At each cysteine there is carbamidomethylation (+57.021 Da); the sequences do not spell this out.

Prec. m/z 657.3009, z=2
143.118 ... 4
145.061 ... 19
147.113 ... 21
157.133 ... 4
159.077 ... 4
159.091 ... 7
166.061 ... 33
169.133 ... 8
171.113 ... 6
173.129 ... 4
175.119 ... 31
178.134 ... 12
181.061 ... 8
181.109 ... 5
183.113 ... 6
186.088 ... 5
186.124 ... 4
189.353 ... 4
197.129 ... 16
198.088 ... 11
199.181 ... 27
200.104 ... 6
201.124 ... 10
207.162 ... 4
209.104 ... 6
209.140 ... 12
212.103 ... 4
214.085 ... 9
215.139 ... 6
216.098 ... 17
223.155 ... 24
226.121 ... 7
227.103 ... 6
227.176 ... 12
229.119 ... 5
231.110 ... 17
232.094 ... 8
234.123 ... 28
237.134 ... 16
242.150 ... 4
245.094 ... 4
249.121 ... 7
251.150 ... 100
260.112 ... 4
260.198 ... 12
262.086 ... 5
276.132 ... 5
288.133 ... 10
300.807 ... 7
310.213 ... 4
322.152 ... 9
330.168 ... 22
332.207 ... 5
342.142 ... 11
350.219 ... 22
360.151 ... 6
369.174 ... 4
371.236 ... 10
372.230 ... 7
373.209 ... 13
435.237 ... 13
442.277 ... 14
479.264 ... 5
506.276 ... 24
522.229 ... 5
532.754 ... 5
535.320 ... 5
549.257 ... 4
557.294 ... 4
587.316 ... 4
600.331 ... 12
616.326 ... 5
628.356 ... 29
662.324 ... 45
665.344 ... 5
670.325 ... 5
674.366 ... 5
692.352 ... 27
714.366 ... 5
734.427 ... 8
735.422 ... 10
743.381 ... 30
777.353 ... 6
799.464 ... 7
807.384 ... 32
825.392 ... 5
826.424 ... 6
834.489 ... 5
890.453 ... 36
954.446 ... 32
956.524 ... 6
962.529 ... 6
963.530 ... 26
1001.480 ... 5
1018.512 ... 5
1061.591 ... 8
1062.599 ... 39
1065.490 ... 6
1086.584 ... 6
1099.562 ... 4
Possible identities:
1. SGSQFDWALM[Oxidation]R 0.99
PTMs: oxidation on M10
Formula: C57H84N16O18S
Monoisotopic mass: 1312.5870 Da
Intensity explained: 29%
Bonds covered: 9 of 10
Source protein: Leucine-rich PPR motif-containing protein, mitochondrial (Lrpprc, Q5SGE0)
Residues: 78-88
Precursor neutral mass: 1312.587 Da
Residues whose order the peaks leave open: S1-G2
Peaks accounted for: 145.06 -> b2 | 159.09 -> Imm-W | 175.12 -> y1 | 214.09 -> b3-H2O | 232.09 -> b3 | 322.15 -> y2 | 342.14 -> b4-H2O | 360.15 -> b4 | 435.24 -> y3 | 442.28 -> y4-CH4SO | 506.28 -> y4 | 532.75 -> y8-H2O++ | 628.36 -> y5-CH4SO | 692.35 -> y5 | 743.38 -> y6-CH4SO | 807.38 -> y6 | 890.45 -> y7-CH4SO | 954.45 -> y7 | 1018.51 -> y8-CH4SO | 1065.49 -> y8-NH3

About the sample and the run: Sample from Rattus norvegicus. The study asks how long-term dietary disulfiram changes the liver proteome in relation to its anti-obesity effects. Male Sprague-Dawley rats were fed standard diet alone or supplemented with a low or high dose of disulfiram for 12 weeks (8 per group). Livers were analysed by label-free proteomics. Conditions of this sample: strain: Sprague-Dawley; material: liver; treatment: disulfiram; dose: 100 mg/kg body weight; medium: standard diet; time: 12 weeks. Peptides were produced with trypsin as the protease. How were the spectra acquired? On Q Exactive, using HCD.